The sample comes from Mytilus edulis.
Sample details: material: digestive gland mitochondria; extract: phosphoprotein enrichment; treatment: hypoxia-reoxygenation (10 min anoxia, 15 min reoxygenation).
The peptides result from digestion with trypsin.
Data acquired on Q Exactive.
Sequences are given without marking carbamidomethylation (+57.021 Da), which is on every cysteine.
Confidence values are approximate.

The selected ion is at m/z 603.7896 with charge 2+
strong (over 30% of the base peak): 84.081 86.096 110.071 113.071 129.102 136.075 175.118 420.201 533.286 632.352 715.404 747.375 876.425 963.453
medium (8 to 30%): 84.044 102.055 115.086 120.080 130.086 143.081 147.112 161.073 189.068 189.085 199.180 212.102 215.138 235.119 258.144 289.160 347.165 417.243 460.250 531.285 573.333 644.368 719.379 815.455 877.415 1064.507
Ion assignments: 84.04 = immonium E-H2O; 86.10 = immonium L/I; 102.06 = immonium E; 115.09 = a2; 143.08 = b2; 161.07 = int(MG-CO); 175.12 = y1; 189.07 = int(MG); 189.09 = int(TS); 289.16 = y3; 420.20 = y4; 533.29 = y5; 632.35 = y6; 747.38 = y7; 876.43 = y8; 963.45 = y9; 1064.51 = y10
Assignment: AATSEDVLMGGR (confidence 90%)
Mass error: -5.3 ppm
Share of listed intensity explained: 49%
Backbone bonds with an ion: 9 of 11
Protein: SLC5A8_12 (MEDL_6296, A0A8S3Q8V9)
Measured neutral mass: 1205.565 Da
Order taken from the database: none